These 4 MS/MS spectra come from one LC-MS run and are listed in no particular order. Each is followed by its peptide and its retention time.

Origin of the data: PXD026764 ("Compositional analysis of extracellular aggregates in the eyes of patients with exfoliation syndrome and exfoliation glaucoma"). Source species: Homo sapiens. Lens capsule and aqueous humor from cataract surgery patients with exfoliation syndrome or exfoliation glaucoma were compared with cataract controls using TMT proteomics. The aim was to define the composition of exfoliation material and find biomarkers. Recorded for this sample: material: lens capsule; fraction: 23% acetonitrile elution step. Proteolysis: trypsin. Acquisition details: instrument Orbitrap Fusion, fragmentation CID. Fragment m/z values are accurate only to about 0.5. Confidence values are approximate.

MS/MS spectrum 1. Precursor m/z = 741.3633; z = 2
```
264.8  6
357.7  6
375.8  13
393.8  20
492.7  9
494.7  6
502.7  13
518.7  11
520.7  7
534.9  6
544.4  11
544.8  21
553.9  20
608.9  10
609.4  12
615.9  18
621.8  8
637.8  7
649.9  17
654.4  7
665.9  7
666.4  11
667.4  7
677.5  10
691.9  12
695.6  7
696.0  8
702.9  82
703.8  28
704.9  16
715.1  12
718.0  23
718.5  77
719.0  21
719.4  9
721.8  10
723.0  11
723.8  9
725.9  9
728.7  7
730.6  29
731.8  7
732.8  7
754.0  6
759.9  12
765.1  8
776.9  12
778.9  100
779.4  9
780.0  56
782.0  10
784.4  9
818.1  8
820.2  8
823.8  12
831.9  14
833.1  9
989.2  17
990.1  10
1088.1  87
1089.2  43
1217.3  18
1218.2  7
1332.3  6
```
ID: [TMT6plex]-SWFEPLVEDM - high
Identified fragments:
```
264.8  6 (y2)
357.7  6 (?)
375.8  13 (y3-18)
393.8  20 (y3)
492.7  9 (y4)
494.7  6 (?)
502.7  13 (?)
518.7  11 (?)
520.7  7 (?)
534.9  6 (?)
544.4  11 (?)
544.8  21 (?)
553.9  20 (?)
608.9  10 (?)
609.4  12 (?)
615.9  18 (?)
621.8  8 (?)
637.8  7 (?)
649.9  17 (b3)
654.4  7 (?)
665.9  7 (?)
666.4  11 (?)
667.4  7 (?)
677.5  10 (?)
691.9  12 (?)
695.6  7 (?)
696.0  8 (?)
702.9  82 (y6)
703.8  28 (y6 13C)
704.9  16 (?)
715.1  12 (?)
718.0  23 (?)
718.5  77 (?)
719.0  21 (?)
719.4  9 (?)
721.8  10 (?)
723.0  11 (?)
723.8  9 (?)
725.9  9 (?)
728.7  7 (?)
730.6  29 (?)
731.8  7 (?)
732.8  7 (?)
754.0  6 (?)
759.9  12 (?)
765.1  8 (?)
776.9  12 (?)
778.9  100 (b4)
779.4  9 (?)
780.0  56 (?)
782.0  10 (?)
784.4  9 (?)
818.1  8 (?)
820.2  8 (?)
823.8  12 (?)
831.9  14 (y7)
833.1  9 (y7 13C)
989.2  17 (b6)
990.1  10 (b6 13C)
1088.1  87 (b7)
1089.2  43 (b7 13C)
1217.3  18 (b8)
1218.2  7 (b8 13C)
1332.3  6 (b9)
```
RT: 99.3 min

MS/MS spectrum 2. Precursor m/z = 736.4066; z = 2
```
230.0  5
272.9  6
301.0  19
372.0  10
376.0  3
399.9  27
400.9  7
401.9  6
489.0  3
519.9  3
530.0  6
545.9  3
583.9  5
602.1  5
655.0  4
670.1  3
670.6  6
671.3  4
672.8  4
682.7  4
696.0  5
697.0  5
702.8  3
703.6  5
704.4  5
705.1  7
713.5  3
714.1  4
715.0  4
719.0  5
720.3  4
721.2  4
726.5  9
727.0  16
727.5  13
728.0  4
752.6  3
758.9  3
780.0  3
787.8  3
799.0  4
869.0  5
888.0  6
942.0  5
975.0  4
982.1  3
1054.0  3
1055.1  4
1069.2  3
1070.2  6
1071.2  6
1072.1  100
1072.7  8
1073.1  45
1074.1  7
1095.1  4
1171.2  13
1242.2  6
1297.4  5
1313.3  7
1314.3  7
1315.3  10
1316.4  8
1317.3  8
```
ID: [TMT6plex]-AVPSPVSNSASAR - fairly high
Identified fragments:
```
230.0  5 (?)
272.9  6 (a1)
301.0  19 (b1)
372.0  10 (a2)
376.0  3 (?)
399.9  27 (b2)
400.9  7 (b2 13C)
401.9  6 (?)
489.0  3 (?)
519.9  3 (?)
530.0  6 (?)
545.9  3 (?)
583.9  5 (?)
602.1  5 (?)
655.0  4 (?)
670.1  3 (?)
670.6  6 (?)
671.3  4 (?)
672.8  4 (?)
682.7  4 (?)
696.0  5 (?)
697.0  5 (?)
702.8  3 (?)
703.6  5 (?)
704.4  5 (?)
705.1  7 (?)
713.5  3 (?)
714.1  4 (?)
715.0  4 (?)
719.0  5 (?)
720.3  4 (?)
721.2  4 (?)
726.5  9 (?)
727.0  16 (precursor-18^2)
727.5  13 (?)
728.0  4 (?)
752.6  3 (?)
758.9  3 (?)
780.0  3 (?)
787.8  3 (?)
799.0  4 (?)
869.0  5 (?)
888.0  6 (?)
942.0  5 (?)
975.0  4 (?)
982.1  3 (?)
1054.0  3 (?)
1055.1  4 (y11-17)
1069.2  3 (?)
1070.2  6 (?)
1071.2  6 (?)
1072.1  100 (y11)
1072.7  8 (?)
1073.1  45 (?)
1074.1  7 (?)
1095.1  4 (?)
1171.2  13 (y12)
1242.2  6 (?)
1297.4  5 (b12)
1313.3  7 (?)
1314.3  7 (?)
1315.3  10 (?)
1316.4  8 (?)
1317.3  8 (?)
```
RT: 34.5 min

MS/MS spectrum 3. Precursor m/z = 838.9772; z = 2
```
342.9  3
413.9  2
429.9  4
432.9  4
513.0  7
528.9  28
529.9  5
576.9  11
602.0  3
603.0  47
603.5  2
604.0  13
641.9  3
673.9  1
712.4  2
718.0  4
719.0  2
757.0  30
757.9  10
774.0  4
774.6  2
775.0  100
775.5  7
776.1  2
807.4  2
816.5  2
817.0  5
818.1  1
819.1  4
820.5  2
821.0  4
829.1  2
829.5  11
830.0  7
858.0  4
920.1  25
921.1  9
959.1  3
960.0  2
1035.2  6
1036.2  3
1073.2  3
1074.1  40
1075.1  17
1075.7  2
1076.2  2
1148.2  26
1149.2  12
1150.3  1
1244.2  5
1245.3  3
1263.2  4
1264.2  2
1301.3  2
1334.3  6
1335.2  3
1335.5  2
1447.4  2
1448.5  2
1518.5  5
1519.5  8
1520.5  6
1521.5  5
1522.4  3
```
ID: [TMT6plex]-LADLDTTDGLGK[TMT6plex] - high
Identified fragments:
```
342.9  3 (b1)
413.9  2 (b2)
429.9  4 (?)
432.9  4 (y2)
513.0  7 (?)
528.9  28 (b3)
529.9  5 (b3 13C)
576.9  11 (?)
602.0  3 (?)
603.0  47 (y4)
603.5  2 (?)
604.0  13 (?)
641.9  3 (b4)
673.9  1 (?)
712.4  2 (?)
718.0  4 (y5)
719.0  2 (y5 13C)
757.0  30 (b5)
757.9  10 (b5 13C)
774.0  4 (?)
774.6  2 (?)
775.0  100 (?)
775.5  7 (?)
776.1  2 (?)
807.4  2 (?)
816.5  2 (?)
817.0  5 (?)
818.1  1 (?)
819.1  4 (y6)
820.5  2 (?)
821.0  4 (?)
829.1  2 (?)
829.5  11 (precursor-18^2)
830.0  7 (?)
858.0  4 (b6)
920.1  25 (y7)
921.1  9 (y7 13C)
959.1  3 (b7)
960.0  2 (b7 13C)
1035.2  6 (y8)
1036.2  3 (y8 13C)
1073.2  3 (?)
1074.1  40 (b8)
1075.1  17 (b8 13C)
1075.7  2 (?)
1076.2  2 (?)
1148.2  26 (y9)
1149.2  12 (y9 13C)
1150.3  1 (?)
1244.2  5 (b10)
1245.3  3 (?)
1263.2  4 (y10)
1264.2  2 (y10 13C)
1301.3  2 (b11)
1334.3  6 (y11)
1335.2  3 (y11 13C)
1335.5  2 (?)
1447.4  2 (?)
1448.5  2 (?)
1518.5  5 (?)
1519.5  8 (?)
1520.5  6 (?)
1521.5  5 (?)
1522.4  3 (?)
```
RT: 63.5 min

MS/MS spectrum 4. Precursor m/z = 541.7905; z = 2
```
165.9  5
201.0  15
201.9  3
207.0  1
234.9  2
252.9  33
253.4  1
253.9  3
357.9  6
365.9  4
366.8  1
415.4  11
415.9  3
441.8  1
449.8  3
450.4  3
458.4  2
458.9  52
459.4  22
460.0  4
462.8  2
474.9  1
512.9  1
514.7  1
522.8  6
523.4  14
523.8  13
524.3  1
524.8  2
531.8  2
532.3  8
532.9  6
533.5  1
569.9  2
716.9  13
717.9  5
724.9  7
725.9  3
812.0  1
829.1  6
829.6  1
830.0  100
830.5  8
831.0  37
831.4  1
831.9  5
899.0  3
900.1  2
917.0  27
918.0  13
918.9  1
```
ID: [TMT6plex]-QPDFISF - fairly high
Identified fragments:
```
165.9  5 (y1)
201.0  15 (?)
201.9  3 (?)
207.0  1 (?)
234.9  2 (?)
252.9  33 (y2)
253.4  1 (?)
253.9  3 (?)
357.9  6 (b1)
365.9  4 (y3)
366.8  1 (y3 13C)
415.4  11 (?)
415.9  3 (?)
441.8  1 (?)
449.8  3 (?)
450.4  3 (?)
458.4  2 (?)
458.9  52 (?)
459.4  22 (?)
460.0  4 (?)
462.8  2 (?)
474.9  1 (?)
512.9  1 (?)
514.7  1 (?)
522.8  6 (?)
523.4  14 (?)
523.8  13 (?)
524.3  1 (?)
524.8  2 (?)
531.8  2 (?)
532.3  8 (precursor-18^2)
532.9  6 (?)
533.5  1 (?)
569.9  2 (?)
716.9  13 (b4)
717.9  5 (b4 13C)
724.9  7 (y6)
725.9  3 (y6 13C)
812.0  1 (?)
829.1  6 (?)
829.6  1 (?)
830.0  100 (b5)
830.5  8 (?)
831.0  37 (?)
831.4  1 (?)
831.9  5 (?)
899.0  3 (?)
900.1  2 (?)
917.0  27 (b6)
918.0  13 (b6 13C)
918.9  1 (?)
```
RT: 79.5 min